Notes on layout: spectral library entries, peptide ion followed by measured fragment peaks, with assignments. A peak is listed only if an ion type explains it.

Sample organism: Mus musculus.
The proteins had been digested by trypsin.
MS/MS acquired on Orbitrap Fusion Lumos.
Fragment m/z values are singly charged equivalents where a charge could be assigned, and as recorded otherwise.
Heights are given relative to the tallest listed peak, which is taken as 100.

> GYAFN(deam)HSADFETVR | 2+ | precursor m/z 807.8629
MZ: 110.071 ab: 1.99 ann: imm. H
MZ: 120.081 ab: 3.01 ann: imm. F
MZ: 136.075 ab: 1.87 ann: imm. Y
MZ: 175.119 ab: 6.77 ann: y1
MZ: 193.097 ab: 9.40 ann: a2
MZ: 221.092 ab: 17.79 ann: b2
MZ: 225.098 ab: 5.15 ann: internal HS
MZ: 292.128 ab: 36.87 ann: b3
MZ: 375.234 ab: 3.83 ann: y3
MZ: 400.161 ab: 2.60 ann: internal FN(deam)H
MZ: 471.200 ab: 1.46 ann: internal AFN(deam)H
MZ: 504.279 ab: 1.60 ann: y4
MZ: 522.249 ab: 3.60 ann: y9-H2O^2+
MZ: 651.344 ab: 21.17 ann: y5
MZ: 663.287 ab: 8.89 ann: a6
MZ: 673.266 ab: 1.88 ann: b6-H2O
MZ: 691.282 ab: 17.15 ann: b6
MZ: 766.370 ab: 11.34 ann: y6
MZ: 778.316 ab: 4.36 ann: b7
MZ: 837.407 ab: 18.72 ann: y7
MZ: 924.440 ab: 97.02 ann: y8
MZ: 964.379 ab: 5.57 ann: b9
MZ: 1061.498 ab: 47.19 ann: y9
MZ: 1158.512 ab: 24.81 ann: y10-H2O
MZ: 1176.524 ab: 100.00 ann: y10
MZ: 1305.581 ab: 20.54 ann: y11-H2O
MZ: 1323.595 ab: 59.39 ann: y11
MZ: 1376.620 ab: 14.26 ann: y12-H2O
MZ: 1394.629 ab: 39.56 ann: y12
MZ: 1557.690 ab: 5.93 ann: y13
Assignment confidence: 99%

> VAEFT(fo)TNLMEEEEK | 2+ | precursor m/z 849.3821
MZ: 129.102 ab: 7.63 ann: y1-H2O
MZ: 143.118 ab: 26.16 ann: a2
MZ: 171.113 ab: 51.71 ann: b2
MZ: 201.087 ab: 18.23 ann: internal AE
MZ: 249.123 ab: 12.09 ann: internal EF-CO
MZ: 258.144 ab: 9.40 ann: y2-H2O
MZ: 277.118 ab: 7.66 ann: internal EF
MZ: 300.155 ab: 42.87 ann: b3
MZ: 348.155 ab: 8.05 ann: internal AEF
MZ: 405.198 ab: 8.30 ann: y3
MZ: 534.240 ab: 20.44 ann: y4
MZ: 663.282 ab: 27.33 ann: y5
MZ: 794.323 ab: 61.91 ann: y6
MZ: 907.406 ab: 43.74 ann: y7
MZ: 1021.446 ab: 42.19 ann: y8
MZ: 1122.494 ab: 64.44 ann: y9
MZ: 1233.525 ab: 71.75 ann: y10-H2O
MZ: 1251.539 ab: 52.76 ann: y10
MZ: 1398.605 ab: 100.00 ann: y11
MZ: 1527.647 ab: 46.84 ann: y12
MZ: 1598.682 ab: 20.12 ann: y13
Assignment confidence: 90%